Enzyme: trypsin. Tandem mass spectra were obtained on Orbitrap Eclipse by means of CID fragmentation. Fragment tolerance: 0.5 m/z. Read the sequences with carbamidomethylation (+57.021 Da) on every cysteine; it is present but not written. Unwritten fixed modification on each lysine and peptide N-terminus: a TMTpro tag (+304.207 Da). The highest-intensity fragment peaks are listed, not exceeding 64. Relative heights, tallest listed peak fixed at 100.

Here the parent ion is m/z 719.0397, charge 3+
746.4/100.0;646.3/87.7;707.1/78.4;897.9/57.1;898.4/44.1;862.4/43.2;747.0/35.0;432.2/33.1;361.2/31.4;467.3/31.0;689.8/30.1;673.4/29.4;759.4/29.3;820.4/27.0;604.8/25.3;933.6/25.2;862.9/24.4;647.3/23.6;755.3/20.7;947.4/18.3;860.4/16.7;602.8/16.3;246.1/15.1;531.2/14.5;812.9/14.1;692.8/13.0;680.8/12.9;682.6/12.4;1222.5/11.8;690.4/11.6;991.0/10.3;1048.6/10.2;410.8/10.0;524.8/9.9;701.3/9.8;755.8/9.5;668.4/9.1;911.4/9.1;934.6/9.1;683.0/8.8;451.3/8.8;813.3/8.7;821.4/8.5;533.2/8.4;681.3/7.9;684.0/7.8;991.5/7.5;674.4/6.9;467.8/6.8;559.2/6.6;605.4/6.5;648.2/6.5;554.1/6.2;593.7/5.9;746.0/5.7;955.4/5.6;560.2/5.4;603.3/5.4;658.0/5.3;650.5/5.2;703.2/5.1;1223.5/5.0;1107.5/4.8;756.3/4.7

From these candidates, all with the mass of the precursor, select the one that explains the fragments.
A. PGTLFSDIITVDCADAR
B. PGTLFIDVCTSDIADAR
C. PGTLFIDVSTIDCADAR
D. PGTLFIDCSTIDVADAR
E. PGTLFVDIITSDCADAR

D - PGTLFIDCSTIDVADAR.

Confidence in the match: 99%
Matched peaks:
ion	m/z
y2	246.1
y3	361.2
y4	432.2
y5	531.2
y6	646.3
y7	759.4
y8	860.4
y9	947.4
y10	1107.5
y10^2+	554.1
y11	1222.5
y12^2+	668.4
b4	673.4
b5	820.4
b5^2+	410.8
b6	933.6
b6^2+	467.3
b7	1048.6
b7^2+	524.8
b8^2+	604.8
b11^2+	755.3
b12^2+	812.9
b13^2+	862.4
b14^2+	897.9
b15^2+	955.4
b16^2+	991.0
y11-18^2+	602.8
b10-18^2+	689.8
b11-18^2+	746.4
y6 isotope	647.3
b4 isotope	674.4
b5 isotope	821.4
b6 isotope	934.6
y11 isotope	1223.5